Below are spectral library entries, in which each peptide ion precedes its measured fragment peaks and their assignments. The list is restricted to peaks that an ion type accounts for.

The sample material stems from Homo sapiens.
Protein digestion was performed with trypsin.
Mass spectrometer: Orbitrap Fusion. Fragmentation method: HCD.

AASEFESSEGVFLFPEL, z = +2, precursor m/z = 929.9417
m/z: 358.197 RelativeIntensity: 100 id: y3
m/z: 505.266 RelativeIntensity: 25 id: y4
m/z: 1501.686 RelativeIntensity: 20 id: b14
m/z: 1354.617 RelativeIntensity: 13 id: b13
m/z: 1094.464 RelativeIntensity: 13 id: b11
m/z: 765.418 RelativeIntensity: 12 id: y6
m/z: 227.103 RelativeIntensity: 11 id: internal PE
m/z: 1241.530 RelativeIntensity: 7 id: b12
m/z: 1483.674 RelativeIntensity: 6 id: b14-H2O
m/z: 1076.458 RelativeIntensity: 4 id: b11-H2O
m/z: 1336.606 RelativeIntensity: 3 id: b13-H2O
m/z: 635.270 RelativeIntensity: 3 id: b6
m/z: 243.134 RelativeIntensity: 3 id: y2-H2O
m/z: 938.377 RelativeIntensity: 3 id: b9
m/z: 995.393 RelativeIntensity: 3 id: b10
m/z: 618.354 RelativeIntensity: 2 id: y5
m/z: 340.186 RelativeIntensity: 2 id: y3-H2O
m/z: 120.081 RelativeIntensity: 2 id: Imm-F
m/z: 374.172 RelativeIntensity: 2 id: internal FPE
m/z: 920.362 RelativeIntensity: 2 id: b9-H2O
m/z: 199.108 RelativeIntensity: 2 id: internal PE-CO
m/z: 1223.520 RelativeIntensity: 2 id: b12-H2O
m/z: 261.145 RelativeIntensity: 2 id: y2
m/z: 1473.697 RelativeIntensity: 2 id: a14
m/z: 1066.465 RelativeIntensity: 2 id: a11
m/z: 722.297 RelativeIntensity: 1 id: b7
m/z: 1050.550 RelativeIntensity: 1 id: y9
m/z: 506.225 RelativeIntensity: 1 id: b5
m/z: 1137.574 RelativeIntensity: 1 id: y10
m/z: 791.321 RelativeIntensity: 1 id: b8-H2O
Match confidence: confident

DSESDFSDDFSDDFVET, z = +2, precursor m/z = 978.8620
m/z: 231.098 RelativeIntensity: 100 id: y2-H2O
m/z: 249.108 RelativeIntensity: 49 id: y2
m/z: 681.236 RelativeIntensity: 36 id: b6
m/z: 969.857 RelativeIntensity: 31 id: precursor-H2O 2+
m/z: 1145.390 RelativeIntensity: 28 id: b10
m/z: 812.334 RelativeIntensity: 22 id: y7
m/z: 120.081 RelativeIntensity: 21 id: Imm-F
m/z: 1708.613 RelativeIntensity: 19 id: b15
m/z: 229.118 RelativeIntensity: 18 id: internal VE
m/z: 1609.541 RelativeIntensity: 17 id: b14
m/z: 1462.478 RelativeIntensity: 17 id: b13
m/z: 534.167 RelativeIntensity: 17 id: b5
m/z: 998.319 RelativeIntensity: 16 id: b9
m/z: 1276.481 RelativeIntensity: 15 id: y11
m/z: 663.227 RelativeIntensity: 14 id: b6-H2O
m/z: 768.266 RelativeIntensity: 13 id: b7
m/z: 348.177 RelativeIntensity: 13 id: y3
m/z: 883.297 RelativeIntensity: 12 id: b8
m/z: 314.099 RelativeIntensity: 11 id: b3-H2O
m/z: 794.321 RelativeIntensity: 10 id: y7-H2O
m/z: 959.399 RelativeIntensity: 10 id: y8
m/z: 419.141 RelativeIntensity: 10 id: b4
m/z: 516.159 RelativeIntensity: 9 id: b5-H2O
m/z: 330.166 RelativeIntensity: 9 id: y3-H2O
m/z: 1127.379 RelativeIntensity: 9 id: b10-H2O
m/z: 1074.428 RelativeIntensity: 8 id: y9
m/z: 120.065 RelativeIntensity: 8 id: y1
m/z: 1690.603 RelativeIntensity: 7 id: b15-H2O
m/z: 1232.427 RelativeIntensity: 7 id: b11
m/z: 1258.474 RelativeIntensity: 6 id: y11-H2O
m/z: 102.055 RelativeIntensity: 6 id: y1-H2O
m/z: 750.258 RelativeIntensity: 6 id: b7-H2O
m/z: 1423.544 RelativeIntensity: 5 id: y12
m/z: 332.109 RelativeIntensity: 4 id: b3
m/z: 1347.454 RelativeIntensity: 4 id: b12
m/z: 465.161 RelativeIntensity: 4 id: internal DFSD
m/z: 495.246 RelativeIntensity: 4 id: y4
m/z: 1117.395 RelativeIntensity: 4 id: a10
Match confidence: confident

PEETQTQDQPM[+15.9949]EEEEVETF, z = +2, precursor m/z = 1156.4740
m/z: 1057.445 RelativeIntensity: 100 id: b9
m/z: 1255.503 RelativeIntensity: 57 id: y10
m/z: 1147.462 RelativeIntensity: 26 id: precursor-H2O 2+
m/z: 929.385 RelativeIntensity: 25 id: b8
m/z: 1039.435 RelativeIntensity: 24 id: b9-H2O
m/z: 396.177 RelativeIntensity: 22 id: y3
m/z: 814.358 RelativeIntensity: 22 id: b7
m/z: 585.250 RelativeIntensity: 20 id: b5
m/z: 267.134 RelativeIntensity: 14 id: y2
m/z: 1040.424 RelativeIntensity: 13 id: b9-NH3
m/z: 686.294 RelativeIntensity: 13 id: b6
m/z: 495.245 RelativeIntensity: 9 id: y4
m/z: 1383.559 RelativeIntensity: 9 id: y11
m/z: 378.165 RelativeIntensity: 9 id: y3-H2O
m/z: 166.086 RelativeIntensity: 7 id: y1
m/z: 761.264 RelativeIntensity: 7 id: internal PM[+15.9949]EEEE
m/z: 457.192 RelativeIntensity: 7 id: b4
m/z: 1011.417 RelativeIntensity: 6 id: y8
m/z: 796.347 RelativeIntensity: 6 id: b7-H2O
m/z: 1498.590 RelativeIntensity: 6 id: y12
m/z: 882.377 RelativeIntensity: 5 id: y7
m/z: 753.334 RelativeIntensity: 4 id: y6
m/z: 624.290 RelativeIntensity: 4 id: y5
m/z: 356.145 RelativeIntensity: 4 id: b3
m/z: 1124.481 RelativeIntensity: 4 id: precursor-CH4SO 2+
m/z: 1301.531 RelativeIntensity: 4 id: b11
Match confidence: confident